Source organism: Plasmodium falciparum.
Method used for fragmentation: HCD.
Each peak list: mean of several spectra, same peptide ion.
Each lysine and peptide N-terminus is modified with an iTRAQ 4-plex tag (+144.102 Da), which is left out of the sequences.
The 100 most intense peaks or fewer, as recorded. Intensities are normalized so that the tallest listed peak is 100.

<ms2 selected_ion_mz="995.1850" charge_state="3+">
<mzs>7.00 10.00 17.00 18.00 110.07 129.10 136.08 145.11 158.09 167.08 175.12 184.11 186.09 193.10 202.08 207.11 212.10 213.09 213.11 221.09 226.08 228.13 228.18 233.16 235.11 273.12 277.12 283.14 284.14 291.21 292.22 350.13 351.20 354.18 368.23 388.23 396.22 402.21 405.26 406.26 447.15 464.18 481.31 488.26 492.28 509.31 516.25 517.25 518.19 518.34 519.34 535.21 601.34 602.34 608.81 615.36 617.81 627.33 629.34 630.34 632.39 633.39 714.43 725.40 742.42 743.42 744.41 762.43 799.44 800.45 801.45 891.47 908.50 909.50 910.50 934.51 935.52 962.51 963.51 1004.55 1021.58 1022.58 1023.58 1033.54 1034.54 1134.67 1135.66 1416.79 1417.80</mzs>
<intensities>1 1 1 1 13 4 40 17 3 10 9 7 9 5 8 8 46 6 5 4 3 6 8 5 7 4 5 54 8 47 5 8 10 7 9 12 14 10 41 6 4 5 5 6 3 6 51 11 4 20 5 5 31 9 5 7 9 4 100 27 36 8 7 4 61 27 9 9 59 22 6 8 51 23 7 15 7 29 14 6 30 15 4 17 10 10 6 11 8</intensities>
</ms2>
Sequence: EQNLLGYANSFDAPNALLFENLNK [secure]
PTMs: only the fixed ones | Molecular formula: C129[13C]6H207N33[15N]2O41 | Calculated mass: 2982.5331 Da
Peak labels: 136.08 immonium Y | 145.11 cleaved tag | 158.09 internal AN-CO | 184.11 internal PN-CO | 186.09 internal AN | 193.10 internal GY-CO | 202.08 internal NS | 207.11 internal YA-CO | 212.10 internal PN | 213.11 internal PN isotope | 221.09 internal GY | 228.13 internal NL | 235.11 internal YA | 273.12 internal ANS | 277.12 internal FE | 283.14 internal APN | 284.14 internal APN isotope | 291.21 y1 | 292.22 y1 isotope | 350.13 internal SFD | 354.18 internal APNA | 388.23 y2-NH3 | 396.22 internal PNAL | 402.21 b2 | 405.26 y2 | 406.26 y2 isotope | 464.18 internal NSFD | 488.26 a3 | 509.31 internal PNALL | 516.25 b3 | 517.25 b3 isotope | 518.34 y3 | 519.34 y3 isotope | 601.34 a4 | 602.34 a4 isotope | 615.36 y4-NH3 | 629.34 b4 | 630.34 b4 isotope | 632.39 y4 | 633.39 y4 isotope | 714.43 a5 | 725.40 b5-NH3 | 742.42 b5 | 743.42 b5 isotope | 744.41 y12²⁺ | 799.44 b6 | 800.45 b6 isotope | 801.45 b6 2nd isotope | 891.47 y6-NH3 | 908.50 y6 | 909.50 y6 isotope | 910.50 y6 2nd isotope | 934.51 a7 | 935.52 a7 isotope | 962.51 b7 | 963.51 b7 isotope | 1004.55 y7-NH3 | 1021.58 y7 | 1022.58 y7 isotope | 1023.58 y7 2nd isotope | 1033.54 b8 | 1034.54 b8 isotope | 1134.67 y8 | 1135.66 y8 isotope | 1416.79 y11 | 1417.80 y11 isotope